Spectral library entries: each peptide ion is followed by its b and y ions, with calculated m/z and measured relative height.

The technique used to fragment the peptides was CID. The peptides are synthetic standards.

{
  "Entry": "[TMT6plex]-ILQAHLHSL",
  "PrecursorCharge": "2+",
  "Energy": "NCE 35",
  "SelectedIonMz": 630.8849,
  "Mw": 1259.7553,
  "masses": [339.190, 343.254, 356.193, 396.750, 453.292, 456.338, 459.761, 469.277, 521.822, 565.338, 584.397, 606.336, 655.434, 677.373, 792.493, 805.432, 905.577, 918.516],
  "heights": [2, 4, 23, 18, 18, 4, 2, 7, 100, 64, 8, 5, 12, 2, 38, 2, 79, 4],
  "assignment": ["y6^2", "b1", "y3", "b5^2", "b6^2", "b2", "y8^2", "y4", "b7^2", "b8^2", "b3", "y5", "b4", "y6", "b5", "y7", "b6", "y8"]
}

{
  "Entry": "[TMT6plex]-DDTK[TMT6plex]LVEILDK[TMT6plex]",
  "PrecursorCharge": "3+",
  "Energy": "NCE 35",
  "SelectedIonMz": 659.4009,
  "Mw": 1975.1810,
  "masses": [345.197, 376.276, 459.768, 460.224, 473.295, 491.303, 516.310, 529.837, 561.272, 565.845, 604.387, 630.366, 686.908, 708.466, 717.471, 743.450, 758.989, 800.964, 816.503, 846.513, 945.582, 1031.614, 1058.666],
  "heights": [7, 47, 11, 33, 4, 20, 38, 7, 4, 36, 29, 100, 31, 4, 24, 31, 53, 84, 16, 24, 11, 2, 2],
  "assignment": ["b1", "y1", "b4^2", "b2", "y6^2", "y2", "b5^2", "y7^2", "b3", "b6^2", "y3", "b7^2", "b8^2", "y8^2", "y4", "b9^2", "y9^2", "b10^2", "y10^2", "y5", "y6", "b5", "y7"]
}

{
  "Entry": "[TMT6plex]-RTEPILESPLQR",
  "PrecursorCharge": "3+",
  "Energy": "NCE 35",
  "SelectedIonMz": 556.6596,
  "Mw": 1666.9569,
  "masses": [175.119, 193.639, 244.163, 257.161, 300.677, 303.178, 308.684, 357.211, 386.271, 413.753, 416.262, 470.295, 487.319, 513.314, 526.809, 534.816, 578.332, 600.346, 616.362, 626.859, 641.854, 683.401, 713.414, 729.389, 747.430, 826.498, 842.473, 939.582, 955.557, 1052.610, 1068.625, 1155.657, 1181.652, 1365.794],
  "heights": [8, 3, 8, 6, 2, 5, 100, 14, 3, 39, 6, 41, 2, 40, 3, 80, 48, 69, 5, 6, 2, 36, 2, 53, 44, 15, 39, 6, 4, 59, 6, 3, 1, 1],
  "assignment": ["y1", "b1^2", "b2^2", "y4^2", "y5^2", "y2", "b3^2", "b4^2", "b1", "b5^2", "y3", "b6^2", "b2", "y4", "y9^2", "b7^2", "b8^2", "y5", "b3", "b9^2", "y11^2", "b10^2", "b4", "y6", "b11^2", "b5", "y7", "b6", "y8", "y9", "b7", "b8", "y10", "b10"]
}

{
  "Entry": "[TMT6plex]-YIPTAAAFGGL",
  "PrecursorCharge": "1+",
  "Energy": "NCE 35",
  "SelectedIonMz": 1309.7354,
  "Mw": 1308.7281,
  "masses": [393.213, 506.318, 603.370, 606.325, 704.418, 775.455, 804.425, 846.492, 917.509, 1064.598, 1121.619, 1178.641],
  "heights": [19, 69, 2, 1, 17, 41, 44, 67, 100, 84, 41, 36],
  "assignment": ["y4", "b2", "b3", "y7", "b4", "b5", "y9", "b6", "y10", "b8", "b9", "b10"]
}

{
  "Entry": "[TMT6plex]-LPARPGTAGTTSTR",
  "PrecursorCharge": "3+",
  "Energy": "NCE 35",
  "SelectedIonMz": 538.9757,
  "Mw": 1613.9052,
  "masses": [175.119, 276.167, 283.151, 334.226, 343.254, 363.199, 397.704, 411.263, 440.307, 461.787, 464.246, 474.741, 497.306, 511.344, 525.817, 552.791, 565.294, 576.340, 588.310, 622.315, 626.864, 636.836, 667.445, 670.380, 693.353, 720.904, 794.400, 851.422, 948.474],
  "heights": [10, 2, 2, 56, 50, 3, 1, 4, 4, 6, 6, 16, 6, 18, 6, 2, 5, 13, 3, 24, 28, 100, 4, 37, 36, 33, 6, 4, 34],
  "assignment": ["y1", "y2", "y5^2", "b4^2", "b1", "y3", "y8^2", "b6^2", "b2", "b7^2", "y4", "y10^2", "b8^2", "b3", "b9^2", "y11^2", "y5", "b10^2", "y12^2", "y6", "b11^2", "y13^2", "b4", "b12^2", "y7", "b13^2", "y8", "y9", "y10"]
}

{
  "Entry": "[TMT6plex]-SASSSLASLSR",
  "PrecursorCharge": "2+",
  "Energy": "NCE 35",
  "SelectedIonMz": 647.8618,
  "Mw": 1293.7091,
  "masses": [262.151, 317.202, 323.698, 367.214, 375.235, 388.239, 410.730, 454.246, 462.267, 475.271, 489.764, 533.304, 562.303, 733.420, 762.419, 820.452, 833.457, 907.484, 920.489, 978.521, 1033.573, 1120.605],
  "heights": [9, 51, 2, 2, 11, 38, 2, 3, 28, 40, 2, 36, 38, 27, 77, 46, 100, 85, 93, 90, 31, 72],
  "assignment": ["y2", "b1", "y6^2", "y7^2", "y3", "b2", "y8^2", "y9^2", "y4", "b3", "y10^2", "y5", "b4", "y7", "b6", "y8", "b7", "y9", "b8", "y10", "b9", "b10"]
}

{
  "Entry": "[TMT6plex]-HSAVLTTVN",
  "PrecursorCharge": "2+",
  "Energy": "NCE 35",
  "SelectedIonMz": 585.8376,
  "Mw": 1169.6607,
  "masses": [232.129, 312.687, 333.177, 369.229, 419.753, 434.225, 470.277, 519.811, 525.298, 547.309, 624.367, 737.451, 838.498, 939.546],
  "heights": [20, 10, 10, 60, 40, 30, 100, 100, 20, 30, 70, 90, 60, 40],
  "assignment": ["y2", "b4^2", "y3", "b5^2", "b6^2", "y4", "b7^2", "b8^2", "b3", "y5", "b4", "b5", "b6", "b7"]
}

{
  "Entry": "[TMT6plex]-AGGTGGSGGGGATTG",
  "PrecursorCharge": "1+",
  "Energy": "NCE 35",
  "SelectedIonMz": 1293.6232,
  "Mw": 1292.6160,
  "masses": [406.193, 415.250, 516.298, 520.236, 573.319, 630.341, 717.373, 721.311, 774.394, 831.416, 879.380, 888.437, 936.402, 945.459, 993.423, 1016.496, 1117.544, 1218.591],
  "heights": [2, 2, 22, 2, 3, 18, 28, 1, 16, 48, 4, 28, 5, 47, 17, 100, 70, 59],
  "assignment": ["y5", "b3", "b4", "y7", "b5", "b6", "b7", "y10", "b8", "b9", "y12", "b10", "y13", "b11", "y14", "b12", "b13", "b14"]
}

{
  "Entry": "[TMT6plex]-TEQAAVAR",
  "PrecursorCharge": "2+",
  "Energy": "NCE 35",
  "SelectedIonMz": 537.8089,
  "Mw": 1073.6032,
  "masses": [175.119, 244.153, 246.156, 308.182, 331.218, 345.224, 416.262, 460.260, 487.299, 588.319, 615.357, 659.356, 730.393, 744.400, 829.462, 900.499],
  "heights": [36, 3, 7, 2, 21, 6, 16, 60, 21, 31, 56, 46, 100, 40, 82, 90],
  "assignment": ["y1", "y5^2", "y2", "y6^2", "b1", "y3", "y4", "b2", "y5", "b3", "y6", "b4", "b5", "y7", "b6", "b7"]
}

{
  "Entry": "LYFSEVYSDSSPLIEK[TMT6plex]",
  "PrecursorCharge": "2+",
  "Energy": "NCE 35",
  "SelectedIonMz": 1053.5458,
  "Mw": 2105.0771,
  "masses": [376.276, 505.318, 559.319, 602.835, 618.402, 640.298, 731.486, 733.901, 828.539, 902.429, 915.571, 989.461, 997.004, 1002.603, 1104.488, 1117.630, 1191.520, 1204.662, 1278.552, 1367.726, 1375.605, 1466.794, 1488.689, 1601.773, 1730.816],
  "heights": [27, 35, 32, 3, 19, 3, 5, 2, 64, 8, 21, 37, 6, 100, 52, 10, 4, 16, 5, 3, 2, 2, 10, 14, 15],
  "assignment": ["y1", "y2", "y8^2", "y9^2", "y3", "b5", "y4", "y11^2", "y5", "b7", "y6", "b8", "y15^2", "y7", "b9", "y8", "b10", "y9", "b11", "y10", "b12", "y11", "b13", "b14", "b15"]
}

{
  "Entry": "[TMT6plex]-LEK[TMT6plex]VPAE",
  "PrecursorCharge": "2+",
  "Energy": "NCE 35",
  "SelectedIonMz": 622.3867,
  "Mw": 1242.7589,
  "masses": [219.098, 316.150, 343.254, 415.219, 451.263, 464.815, 472.297, 513.342, 548.860, 772.477, 829.555, 901.519, 928.623],
  "heights": [1, 10, 8, 56, 61, 100, 16, 7, 49, 19, 9, 14, 19],
  "assignment": ["y2", "y3", "b1", "y4", "y6^2", "b4^2", "b2", "b5^2", "b6^2", "y5", "b3", "y6", "b4"]
}